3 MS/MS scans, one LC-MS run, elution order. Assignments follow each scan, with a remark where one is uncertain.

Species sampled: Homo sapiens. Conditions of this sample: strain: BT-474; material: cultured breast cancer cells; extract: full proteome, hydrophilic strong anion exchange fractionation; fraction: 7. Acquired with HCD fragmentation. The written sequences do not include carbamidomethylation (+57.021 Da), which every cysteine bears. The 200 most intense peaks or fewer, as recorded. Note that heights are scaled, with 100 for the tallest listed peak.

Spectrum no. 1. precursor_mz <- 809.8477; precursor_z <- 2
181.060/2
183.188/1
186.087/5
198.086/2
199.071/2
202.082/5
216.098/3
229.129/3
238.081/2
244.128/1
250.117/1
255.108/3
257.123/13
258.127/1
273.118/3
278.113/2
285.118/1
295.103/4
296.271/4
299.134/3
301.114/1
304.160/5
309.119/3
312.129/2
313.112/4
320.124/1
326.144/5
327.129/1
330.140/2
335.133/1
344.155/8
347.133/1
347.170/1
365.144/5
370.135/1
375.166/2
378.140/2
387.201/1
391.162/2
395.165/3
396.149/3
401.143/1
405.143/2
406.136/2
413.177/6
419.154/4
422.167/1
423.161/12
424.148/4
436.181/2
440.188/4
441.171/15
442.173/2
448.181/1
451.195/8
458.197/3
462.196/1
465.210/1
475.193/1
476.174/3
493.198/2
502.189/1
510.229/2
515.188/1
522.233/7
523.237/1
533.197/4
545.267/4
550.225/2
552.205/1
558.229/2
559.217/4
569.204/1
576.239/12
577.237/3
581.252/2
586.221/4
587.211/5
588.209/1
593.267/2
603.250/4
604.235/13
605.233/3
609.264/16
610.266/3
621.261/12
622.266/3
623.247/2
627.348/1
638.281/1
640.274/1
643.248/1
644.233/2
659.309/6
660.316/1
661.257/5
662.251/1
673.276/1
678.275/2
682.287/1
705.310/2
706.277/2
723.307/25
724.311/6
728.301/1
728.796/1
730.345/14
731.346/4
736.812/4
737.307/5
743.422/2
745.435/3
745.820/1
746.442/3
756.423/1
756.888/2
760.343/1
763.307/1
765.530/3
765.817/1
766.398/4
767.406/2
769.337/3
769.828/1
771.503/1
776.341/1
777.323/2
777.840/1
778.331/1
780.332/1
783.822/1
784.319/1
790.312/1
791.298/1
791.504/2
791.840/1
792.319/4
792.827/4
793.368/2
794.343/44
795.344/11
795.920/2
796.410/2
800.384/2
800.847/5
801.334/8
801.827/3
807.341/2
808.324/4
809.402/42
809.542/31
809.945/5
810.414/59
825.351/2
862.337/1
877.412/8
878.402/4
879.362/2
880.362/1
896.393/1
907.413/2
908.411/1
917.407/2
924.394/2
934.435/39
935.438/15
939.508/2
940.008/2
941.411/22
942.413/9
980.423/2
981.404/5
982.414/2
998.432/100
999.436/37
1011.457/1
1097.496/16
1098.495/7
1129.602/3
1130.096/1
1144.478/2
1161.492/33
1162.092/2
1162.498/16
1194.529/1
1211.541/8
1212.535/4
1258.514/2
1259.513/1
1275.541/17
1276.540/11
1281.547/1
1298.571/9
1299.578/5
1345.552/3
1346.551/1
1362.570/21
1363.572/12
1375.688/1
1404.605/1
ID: AGQSNYGFANSAM(+15.99)ER
Confidence: confident
Cleavages seen: 12 of 14
Organism: Homo sapiens
Explained peaks:
int GQ 186.087
int QS-H2O 198.086
int SN 202.082
int QS 216.098
a3 229.129
int NY-CO 250.117
int GQS-H2O 255.108
b3 257.123
b3 13C 258.127
int GQS 273.118
int NY 278.113
y2 304.160
int QSN-H2O 312.129
b4-H2O 326.144
b4-NH3 327.129
int QSN 330.140
int NYG 335.133
b4 344.155
int SNY-H2O 347.133
int SNY 365.144
int SNYG 422.167
b5-H2O 440.188
b5-NH3 441.171
b5-NH3 13C 442.173
y3 451.195
b5 458.197
int QSNY 493.198
y4 522.233
y4 13C 523.237
y5-CH4SO 545.267
y10++ 581.252
a6 593.267
b6-H2O 603.250
b6-NH3 604.235
b6-NH3 13C 605.233
y5 609.264
y5 13C 610.266
b6 621.261
b6 13C 622.266
y6-CH4SO 659.309
y6-CH4SO 13C 660.316
b7-NH3 661.257
y12-NH3++ 673.276
b7 678.275
y6-NH3 706.277
y6 723.307
y6 13C 724.311
y7-CH4SO 730.345
y7-CH4SO 13C 731.346
y13-H2O++ 736.812
y13-NH3++ 737.307
y13++ 745.820
y14-NH3++ 765.817
y7-NH3 777.323
y7-NH3 13C 778.331
y7 794.343
y7 13C 795.344
precursor-H2O++ 800.847
precursor-NH3++ 801.334
b8-H2O 807.341
b8 825.351
y8-CH4SO 877.412
b9-NH3 879.362
b9-NH3 13C 880.362
b9 896.393
y9-CH4SO 934.435
y9-CH4SO 13C 935.438
y8 941.411
y8 13C 942.413
y9-H2O 980.423
y9-NH3 981.404
y9-NH3 13C 982.414
y9 998.432
y9 13C 999.436
y10-CH4SO 1097.496
y10-CH4SO 13C 1098.495
y10-NH3 1144.478
y10 1161.492
y10 13C 1162.498
y11-CH4SO 1211.541
y11-CH4SO 13C 1212.535
y11-NH3 1258.514
y11-NH3 13C 1259.513
y11 1275.541
y11 13C 1276.540
y12-CH4SO 1298.571
y12-CH4SO 13C 1299.578
y12-NH3 1345.552
y12-NH3 13C 1346.551
y12 1362.570
y12 13C 1363.572

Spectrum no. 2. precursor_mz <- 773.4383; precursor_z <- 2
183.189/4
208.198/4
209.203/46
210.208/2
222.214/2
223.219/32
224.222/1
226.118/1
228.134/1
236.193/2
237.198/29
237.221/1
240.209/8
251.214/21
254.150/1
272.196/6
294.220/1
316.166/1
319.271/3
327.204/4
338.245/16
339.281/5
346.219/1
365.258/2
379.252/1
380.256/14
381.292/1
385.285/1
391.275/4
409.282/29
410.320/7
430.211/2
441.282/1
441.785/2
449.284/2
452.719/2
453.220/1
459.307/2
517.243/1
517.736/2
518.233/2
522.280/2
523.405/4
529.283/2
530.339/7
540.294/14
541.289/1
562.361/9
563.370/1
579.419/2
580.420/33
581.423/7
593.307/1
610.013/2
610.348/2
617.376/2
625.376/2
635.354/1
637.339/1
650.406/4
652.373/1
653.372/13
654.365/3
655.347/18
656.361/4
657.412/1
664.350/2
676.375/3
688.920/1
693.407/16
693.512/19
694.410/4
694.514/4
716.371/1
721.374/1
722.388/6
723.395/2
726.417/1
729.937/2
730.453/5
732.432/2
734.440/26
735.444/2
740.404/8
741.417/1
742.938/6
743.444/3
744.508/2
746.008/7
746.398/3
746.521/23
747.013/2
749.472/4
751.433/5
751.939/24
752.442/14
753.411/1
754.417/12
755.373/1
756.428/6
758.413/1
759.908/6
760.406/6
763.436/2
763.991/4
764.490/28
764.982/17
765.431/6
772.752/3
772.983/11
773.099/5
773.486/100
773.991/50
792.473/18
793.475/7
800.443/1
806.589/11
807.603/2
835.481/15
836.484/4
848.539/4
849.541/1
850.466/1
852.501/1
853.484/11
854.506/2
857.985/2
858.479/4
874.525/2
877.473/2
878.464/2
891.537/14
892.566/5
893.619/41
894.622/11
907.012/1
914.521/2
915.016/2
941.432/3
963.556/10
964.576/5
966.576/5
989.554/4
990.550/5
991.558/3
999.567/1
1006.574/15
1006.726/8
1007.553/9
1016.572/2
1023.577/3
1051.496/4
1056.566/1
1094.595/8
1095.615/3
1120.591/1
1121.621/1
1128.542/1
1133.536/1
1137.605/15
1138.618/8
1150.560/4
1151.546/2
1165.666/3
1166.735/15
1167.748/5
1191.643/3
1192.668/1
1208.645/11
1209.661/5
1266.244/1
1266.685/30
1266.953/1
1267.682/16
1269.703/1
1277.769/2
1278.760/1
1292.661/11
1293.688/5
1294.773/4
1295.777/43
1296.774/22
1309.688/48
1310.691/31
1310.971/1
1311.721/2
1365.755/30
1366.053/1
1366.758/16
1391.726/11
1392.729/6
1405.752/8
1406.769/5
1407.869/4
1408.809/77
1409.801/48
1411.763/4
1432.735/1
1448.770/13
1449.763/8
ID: HVTAMLKLKN(+0.98)YVK
Confidence: unlikely
Other possibilities: HVTAMLKLKNYVK isolated at M+1, unlikely; APVRNPRVEHTLR isolated at M+1, unlikely
Explained peaks (first sequence):
y5 652.373
b7-H2O 763.436
y12 1408.809
y12 13C 1409.801

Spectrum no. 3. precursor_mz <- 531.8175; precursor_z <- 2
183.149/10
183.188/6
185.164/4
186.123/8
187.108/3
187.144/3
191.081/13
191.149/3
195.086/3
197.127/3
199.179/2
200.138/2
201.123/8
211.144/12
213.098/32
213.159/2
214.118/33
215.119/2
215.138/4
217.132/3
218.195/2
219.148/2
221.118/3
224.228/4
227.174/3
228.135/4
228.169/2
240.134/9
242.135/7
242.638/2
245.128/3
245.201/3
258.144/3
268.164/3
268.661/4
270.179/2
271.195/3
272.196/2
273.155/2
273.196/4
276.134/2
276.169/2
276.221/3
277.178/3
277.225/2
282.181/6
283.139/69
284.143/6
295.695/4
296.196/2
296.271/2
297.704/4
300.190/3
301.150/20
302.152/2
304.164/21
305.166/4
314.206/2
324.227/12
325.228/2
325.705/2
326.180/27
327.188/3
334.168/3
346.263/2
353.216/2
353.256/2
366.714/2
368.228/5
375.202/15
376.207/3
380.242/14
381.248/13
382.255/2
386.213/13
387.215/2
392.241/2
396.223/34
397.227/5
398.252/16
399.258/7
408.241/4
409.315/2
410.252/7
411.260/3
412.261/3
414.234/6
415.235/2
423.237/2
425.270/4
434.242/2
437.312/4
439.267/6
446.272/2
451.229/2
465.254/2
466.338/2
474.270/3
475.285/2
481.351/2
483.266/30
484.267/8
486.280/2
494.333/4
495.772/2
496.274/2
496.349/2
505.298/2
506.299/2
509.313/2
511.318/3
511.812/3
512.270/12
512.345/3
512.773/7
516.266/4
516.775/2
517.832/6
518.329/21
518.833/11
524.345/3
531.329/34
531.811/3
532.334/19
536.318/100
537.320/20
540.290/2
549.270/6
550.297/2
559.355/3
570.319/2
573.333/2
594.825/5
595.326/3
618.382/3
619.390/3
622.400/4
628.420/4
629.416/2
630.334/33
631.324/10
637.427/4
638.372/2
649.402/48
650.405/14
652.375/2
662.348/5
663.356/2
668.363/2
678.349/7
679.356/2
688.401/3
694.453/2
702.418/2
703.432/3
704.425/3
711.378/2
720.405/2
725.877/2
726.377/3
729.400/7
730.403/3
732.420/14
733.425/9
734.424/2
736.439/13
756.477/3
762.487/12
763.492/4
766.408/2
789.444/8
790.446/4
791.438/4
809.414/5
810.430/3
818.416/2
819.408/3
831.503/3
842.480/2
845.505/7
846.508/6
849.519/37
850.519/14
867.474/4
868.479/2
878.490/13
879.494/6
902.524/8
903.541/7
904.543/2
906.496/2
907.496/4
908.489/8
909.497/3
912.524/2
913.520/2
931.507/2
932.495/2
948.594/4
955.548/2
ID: (+43.01)-AVSILPLLGH
Confidence: confident
Cleavages seen: 8 of 9
Organism: Homo sapiens
Explained peaks:
int LP-CO 183.149
a2 186.123
int VS 187.108
y2-H2O 195.086
int IL-CO 199.179
int SI 201.123
int LP 211.144
y2 213.098
b2 214.118
b2 13C 215.119
int IL 227.174
y5++ 268.661
a3 273.155
int VSI-H2O 282.181
b3-H2O 283.139
b3-H2O 13C 284.143
int SIL-H2O 296.196
int VSI 300.190
b3 301.150
b3 13C 302.152
int SIL 314.206
int ILP 324.227
int ILP 13C 325.228
y3 326.180
int PLLG 381.248
int PLLG 13C 382.255
b4-H2O 396.223
b4-H2O 13C 397.227
int SILP 411.260
b4 414.234
b4 13C 415.235
int ILPL 437.312
y4 439.267
y5 536.318
y5 13C 537.320
y6 649.402
y6 13C 650.405
y7 762.487
y7 13C 763.492
y8-H2O 831.503
y8 849.519
y8 13C 850.519
y9 948.594